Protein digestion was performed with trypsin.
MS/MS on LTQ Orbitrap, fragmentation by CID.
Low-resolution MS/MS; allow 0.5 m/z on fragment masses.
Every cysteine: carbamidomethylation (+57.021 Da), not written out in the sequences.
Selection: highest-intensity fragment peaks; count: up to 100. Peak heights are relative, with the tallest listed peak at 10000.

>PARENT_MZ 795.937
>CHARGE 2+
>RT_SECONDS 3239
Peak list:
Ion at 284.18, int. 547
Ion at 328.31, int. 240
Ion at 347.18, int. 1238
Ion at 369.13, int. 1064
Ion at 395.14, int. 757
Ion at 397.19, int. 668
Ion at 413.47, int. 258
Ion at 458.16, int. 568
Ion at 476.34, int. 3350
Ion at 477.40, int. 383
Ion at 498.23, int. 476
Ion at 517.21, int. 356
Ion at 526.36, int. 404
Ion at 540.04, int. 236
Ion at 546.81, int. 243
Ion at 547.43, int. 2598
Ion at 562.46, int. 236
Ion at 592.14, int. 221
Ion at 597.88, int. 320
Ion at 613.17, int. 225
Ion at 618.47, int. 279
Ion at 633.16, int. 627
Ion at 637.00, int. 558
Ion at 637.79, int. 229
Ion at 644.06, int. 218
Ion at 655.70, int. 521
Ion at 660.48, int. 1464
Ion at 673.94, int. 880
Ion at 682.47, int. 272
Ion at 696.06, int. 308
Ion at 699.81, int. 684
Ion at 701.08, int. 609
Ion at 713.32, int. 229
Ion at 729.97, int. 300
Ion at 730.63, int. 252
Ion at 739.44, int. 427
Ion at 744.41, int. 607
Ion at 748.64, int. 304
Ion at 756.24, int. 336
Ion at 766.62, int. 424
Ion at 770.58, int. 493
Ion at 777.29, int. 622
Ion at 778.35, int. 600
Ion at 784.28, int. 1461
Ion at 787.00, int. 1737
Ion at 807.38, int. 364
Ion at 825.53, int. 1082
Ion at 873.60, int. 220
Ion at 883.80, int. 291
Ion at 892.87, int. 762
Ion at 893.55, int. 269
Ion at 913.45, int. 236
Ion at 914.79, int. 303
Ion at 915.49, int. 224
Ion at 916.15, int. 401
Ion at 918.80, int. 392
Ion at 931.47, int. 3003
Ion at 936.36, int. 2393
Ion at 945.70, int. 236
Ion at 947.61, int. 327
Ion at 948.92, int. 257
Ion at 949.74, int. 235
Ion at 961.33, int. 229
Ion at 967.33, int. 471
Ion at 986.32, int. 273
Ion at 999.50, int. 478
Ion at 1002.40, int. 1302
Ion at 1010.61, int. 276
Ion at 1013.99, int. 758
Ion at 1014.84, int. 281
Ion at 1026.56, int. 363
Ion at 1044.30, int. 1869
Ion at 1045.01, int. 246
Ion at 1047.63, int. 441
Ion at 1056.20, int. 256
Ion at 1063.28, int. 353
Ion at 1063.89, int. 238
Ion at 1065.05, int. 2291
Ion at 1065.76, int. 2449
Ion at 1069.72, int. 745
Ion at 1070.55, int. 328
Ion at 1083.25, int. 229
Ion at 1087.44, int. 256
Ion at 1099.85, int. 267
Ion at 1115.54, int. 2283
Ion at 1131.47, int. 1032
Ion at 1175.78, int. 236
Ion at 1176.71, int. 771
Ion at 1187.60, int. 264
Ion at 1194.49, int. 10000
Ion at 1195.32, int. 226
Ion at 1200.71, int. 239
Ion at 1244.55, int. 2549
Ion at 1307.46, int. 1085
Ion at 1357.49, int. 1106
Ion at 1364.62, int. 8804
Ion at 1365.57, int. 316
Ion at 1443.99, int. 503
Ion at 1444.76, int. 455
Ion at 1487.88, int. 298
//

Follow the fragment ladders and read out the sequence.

Neutral mass 1589.859 Da (precursor m/z 795.937, 2+).

y ladder from the C-terminus, baseline water + proton = 19.018:
y? 347.18: +328.16 = an unresolved gap
y? 476.34: +129.16 = E
y? 547.43: +71.09 = A
y? 660.48: +113.05 = L/I
y? 807.38: +146.90 = F
y? 936.36: +128.98 = E
y? 1065.76: +129.40 = E
y? 1194.49: +128.73 = E
y? 1307.46: +112.97 = L/I
y? 1364.62: +57.16 = G
Whole peptide (MH+) minus the last y ion: 226.25 = a gap that could be E + P, or L/I + L/I

With a proton (1.007) as the starting point, the b ladder from the N-terminus reads:
b? 284.18: +283.17 = a gap that could be P + W
b? 397.19: +113.01 = L/I
b? 526.36: +129.17 = E
b? 784.28: +257.92 = a gap consistent with E + E
b? 931.47: +147.19 = F
b? 1044.30: +112.83 = L/I
b? 1115.54: +71.24 = A
b? 1244.55: +129.01 = E
b? 1357.49: +112.94 = L/I
End of the b ladder to MH+ - H2O: 215.37 = a gap that could be K/Q + S, or N + T

Sequence with mass gaps: [gap 226.25]GLEEEFLAEL[gap 215.37]. Mass does not tell L from I, so L stands for either.

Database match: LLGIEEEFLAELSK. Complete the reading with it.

The gap of 226.25 is LL, calculated 226.168.
The gap of 215.37 is SK, calculated 215.127.
The peptide's calculated mass is 1589.855 Da.

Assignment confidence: 99%
Explained peaks: [(284.18, "b3"), (347.18, "y3"), (369.13, "a4"), (397.19, "b4"), (458.16, "y4-H2O"), (476.34, "y4"), (477.40, "y4 isotope"), (498.23, "a5"), (526.36, "b5"), (547.43, "y5"), (660.48, "y6"), (673.94, "y12-H2O++"), (784.28, "b7"), (787.00, "precursor-H2O++"), (807.38, "y7"), (913.45, "b8-H2O"), (931.47, "b8"), (936.36, "y8"), (1026.56, "b9-H2O"), (1044.30, "b9"), (1065.76, "y9"), (1115.54, "b10"), (1194.49, "y10"), (1195.32, "y10 isotope"), (1244.55, "b11"), (1307.46, "y11"), (1357.49, "b12"), (1364.62, "y12"), (1365.57, "y12 isotope")]